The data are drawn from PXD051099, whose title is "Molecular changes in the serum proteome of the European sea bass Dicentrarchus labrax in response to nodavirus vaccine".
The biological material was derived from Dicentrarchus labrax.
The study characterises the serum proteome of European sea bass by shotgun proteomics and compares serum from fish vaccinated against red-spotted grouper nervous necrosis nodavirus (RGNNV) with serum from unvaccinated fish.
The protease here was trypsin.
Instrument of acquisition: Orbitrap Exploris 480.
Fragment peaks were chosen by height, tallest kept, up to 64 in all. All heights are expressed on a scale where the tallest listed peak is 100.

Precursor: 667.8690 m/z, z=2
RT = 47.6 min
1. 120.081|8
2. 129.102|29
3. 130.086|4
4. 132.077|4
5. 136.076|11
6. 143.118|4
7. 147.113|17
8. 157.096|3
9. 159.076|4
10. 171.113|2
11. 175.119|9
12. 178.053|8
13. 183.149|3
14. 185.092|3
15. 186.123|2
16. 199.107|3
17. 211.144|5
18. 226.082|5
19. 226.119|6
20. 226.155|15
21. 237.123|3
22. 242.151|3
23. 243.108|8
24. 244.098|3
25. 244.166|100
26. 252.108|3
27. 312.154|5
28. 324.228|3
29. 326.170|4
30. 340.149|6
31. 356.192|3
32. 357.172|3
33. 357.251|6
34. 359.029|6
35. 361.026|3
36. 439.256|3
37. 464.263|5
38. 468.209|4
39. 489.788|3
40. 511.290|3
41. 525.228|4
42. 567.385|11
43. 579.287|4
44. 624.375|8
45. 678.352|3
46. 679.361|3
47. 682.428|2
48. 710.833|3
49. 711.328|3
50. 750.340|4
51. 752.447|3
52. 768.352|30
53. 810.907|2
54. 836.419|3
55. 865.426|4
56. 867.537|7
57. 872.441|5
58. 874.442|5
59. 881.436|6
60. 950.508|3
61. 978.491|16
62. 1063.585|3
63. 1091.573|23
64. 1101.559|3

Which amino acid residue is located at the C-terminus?
Lysine, written K.

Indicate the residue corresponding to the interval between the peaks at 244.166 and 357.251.
Taking the difference yields 113.085, in agreement with leucine or isoleucine (L/I), residue mass 113.084.

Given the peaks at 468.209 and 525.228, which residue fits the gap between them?
The difference is 57.019, which corresponds to glycine (G), residue mass 57.021.

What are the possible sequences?
[Gln->pyro-Glu]-QDIQGKDPIIPK (0.99)

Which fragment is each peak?
ion	m/z
y1-H2O	129.102
y1-NH3	130.086
y1	147.113
internal PI-CO	183.149
internal GK	186.123
internal PI	211.144
y2-H2O	226.155
internal IQ	242.151
y2	244.166
a3	312.154
internal PII	324.228
internal DPI	326.170
b3	340.149
y3	357.251
internal DPII	439.256
b4	468.209
y9-NH3^2+	489.788
b5	525.228
y5	567.385
b7-H2O	750.340
b7	768.352
y8	867.537
b9	978.491
a10	1063.585
b10	1091.573